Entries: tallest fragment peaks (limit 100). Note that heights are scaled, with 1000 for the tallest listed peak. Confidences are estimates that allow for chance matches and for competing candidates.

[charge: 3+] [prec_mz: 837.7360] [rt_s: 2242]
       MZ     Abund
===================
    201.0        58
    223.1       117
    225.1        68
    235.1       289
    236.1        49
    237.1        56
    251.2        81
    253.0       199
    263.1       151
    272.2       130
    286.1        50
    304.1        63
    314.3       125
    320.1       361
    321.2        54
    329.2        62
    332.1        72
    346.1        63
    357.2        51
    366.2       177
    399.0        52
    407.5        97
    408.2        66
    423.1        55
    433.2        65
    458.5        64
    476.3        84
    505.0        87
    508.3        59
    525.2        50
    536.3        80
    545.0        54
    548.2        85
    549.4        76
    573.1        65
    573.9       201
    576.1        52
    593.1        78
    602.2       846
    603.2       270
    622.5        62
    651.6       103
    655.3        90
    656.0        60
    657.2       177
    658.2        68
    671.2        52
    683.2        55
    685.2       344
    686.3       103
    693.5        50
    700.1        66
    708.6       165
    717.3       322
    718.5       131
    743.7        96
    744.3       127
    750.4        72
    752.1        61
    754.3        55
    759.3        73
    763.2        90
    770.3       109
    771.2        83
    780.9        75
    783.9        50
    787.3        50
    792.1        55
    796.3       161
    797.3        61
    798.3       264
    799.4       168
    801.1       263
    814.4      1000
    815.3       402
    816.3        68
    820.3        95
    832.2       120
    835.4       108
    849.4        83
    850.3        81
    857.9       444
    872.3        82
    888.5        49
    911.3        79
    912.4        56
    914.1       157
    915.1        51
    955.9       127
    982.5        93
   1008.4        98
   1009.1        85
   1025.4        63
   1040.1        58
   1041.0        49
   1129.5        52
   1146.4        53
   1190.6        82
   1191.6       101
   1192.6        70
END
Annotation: 235.1 = a2 | 263.1 = b2 | 320.1 = b3 | 346.1 = y4 | 433.2 = b4 | 476.3 = y10++ | 548.2 = b5 | 602.2 = y7 | 603.2 = y7 13C | 651.6 = y14++ | 655.3 = y21+++ | 685.2 = b6 | 686.3 = b6 13C | 708.6 = y16++ | 717.3 = y8 | 718.5 = y8 13C | 770.3 = a7 | 780.9 = b16++ | 796.3 = y9-H2O | 798.3 = b7 | 799.4 = b7 13C | 801.1 = y18++ | 814.4 = y9 | 815.3 = y9 13C | 849.4 = b17++ | 914.1 = y20++ | 955.9 = b19++ | 982.5 = y21++ | 1008.4 = y11 | 1025.4 = b9 | 1040.1 = y22++
Proposed sequence: DFGIDHIINAGGGVHGHPN[Deamidated]GAQGGGR (highly likely, 95%)
Formula: C106H159N37O35
Bonds covered: 16 of 25
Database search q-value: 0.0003
Protein's organism: Bacillus subtilis
Observed mass: 2510.186 Da

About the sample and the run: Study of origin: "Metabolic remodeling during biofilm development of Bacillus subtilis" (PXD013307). The material is from Bacillus subtilis subsp. subtilis NCIB 3610 = ATCC 6051 = DSM 10. Experimental condition: strain: NCIB 3610; material: pellicle biofilm cells; time: 32 h. Protease: trypsin. Fragmentation was done with HCD. Fragment m/z values are accurate only to about 0.5.